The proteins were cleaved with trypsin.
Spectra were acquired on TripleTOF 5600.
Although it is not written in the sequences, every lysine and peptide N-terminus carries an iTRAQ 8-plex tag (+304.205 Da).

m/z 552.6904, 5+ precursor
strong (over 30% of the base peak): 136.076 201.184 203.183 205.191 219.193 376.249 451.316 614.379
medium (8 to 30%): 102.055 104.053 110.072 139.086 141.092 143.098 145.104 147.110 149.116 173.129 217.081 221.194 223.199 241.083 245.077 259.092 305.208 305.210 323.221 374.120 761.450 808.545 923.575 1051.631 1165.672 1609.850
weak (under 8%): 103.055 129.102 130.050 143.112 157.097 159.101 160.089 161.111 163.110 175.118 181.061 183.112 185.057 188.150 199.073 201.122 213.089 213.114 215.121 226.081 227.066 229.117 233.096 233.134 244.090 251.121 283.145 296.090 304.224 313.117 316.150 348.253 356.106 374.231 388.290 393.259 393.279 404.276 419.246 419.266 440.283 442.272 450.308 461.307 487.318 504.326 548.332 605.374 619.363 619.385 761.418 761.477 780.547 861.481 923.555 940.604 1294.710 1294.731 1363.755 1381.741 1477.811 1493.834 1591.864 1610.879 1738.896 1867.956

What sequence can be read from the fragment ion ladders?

For the precursor at m/z 552.6904 in charge state 5+, the neutral mass is 2758.416 Da.

Reading the y ions from the C-terminus, with water plus a proton (19.018) as the start:
y1 451.316: +432.298 = K(+304.21)
y2 614.379: +163.063 = Y
y3 761.450: +147.071 = F
From the final y ion to the whole peptide (MH+): 1997.97 = a gap (residues unknown)

b ions read from the N-terminal end; the starting point is a proton (1.007):
b1 376.249: +375.242 = A with the terminal +304.21
b2 808.545: +432.296 = K(+304.21)
b3 923.575: +115.030 = D
b4 1051.631: +128.056 = Q
b5 1165.672: +114.041 = N
b6 1294.731: +129.059 = E
b 1867.956: +573.225 = a gap (residues unknown)

Between the cleavages of b 1867.956 and y 761.450, by the precursor mass: 131.02 = M

So far the sequence reads AKDQNE{573.225}MFYK, with masses in place of the unread parts.

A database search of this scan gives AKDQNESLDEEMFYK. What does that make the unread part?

- SLDEE: calculated 573.228, observed 573.225
Its calculated mass is 2758.425 Da, and the precursor gives 2758.416.

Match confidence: confident, 99%
Ions assigned:
102.055  immonium E
104.053  immonium M
136.076  immonium Y
305.210  intact tag
316.150  internal SLD
348.253  a1
356.106  internal DEE-H2O
374.120  internal DEE
376.249  b1
451.316  y1
614.379  y2
761.450  y3
780.547  a2
808.545  b2
923.575  b3
1051.631  b4
1165.672  b5
1294.731  b6
1381.741  b7
1477.811  b8-NH3
1591.864  b9-H2O
1609.850  b9
1738.896  b10
1867.956  b11